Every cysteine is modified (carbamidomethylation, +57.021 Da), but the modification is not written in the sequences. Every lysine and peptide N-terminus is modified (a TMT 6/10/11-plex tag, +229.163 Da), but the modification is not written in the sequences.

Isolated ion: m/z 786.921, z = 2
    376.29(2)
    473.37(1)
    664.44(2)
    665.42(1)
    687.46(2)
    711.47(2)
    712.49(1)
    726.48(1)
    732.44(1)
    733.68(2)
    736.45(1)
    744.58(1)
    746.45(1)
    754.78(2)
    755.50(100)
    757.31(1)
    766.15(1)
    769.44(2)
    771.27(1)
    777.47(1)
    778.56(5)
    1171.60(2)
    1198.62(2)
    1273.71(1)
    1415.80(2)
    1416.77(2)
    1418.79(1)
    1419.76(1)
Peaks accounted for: no assignments
Assignment: AFSEISGM(ox)EK
How sure: high
Matched intensity: 0% | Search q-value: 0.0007

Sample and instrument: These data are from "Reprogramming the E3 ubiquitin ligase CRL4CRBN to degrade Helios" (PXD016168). Sampled organism(s): Homo sapiens. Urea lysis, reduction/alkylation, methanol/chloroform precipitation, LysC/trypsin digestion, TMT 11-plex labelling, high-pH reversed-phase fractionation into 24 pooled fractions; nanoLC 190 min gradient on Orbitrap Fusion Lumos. Recorded for this sample: run type: fraction series; strain: Jurkat; material: cells; health: T-cell acute lymphoblastic leukemia cell line; time: 4 hours; tmt channels: vehicle (DMSO) x3, ALV1 1 µM, ALV2 1 µM; fraction: 22. Protein digestion was performed with trypsin. The spectra come from Orbitrap Fusion Lumos, and fragmentation was by CID. Fragment m/z values are accurate only to about 0.5.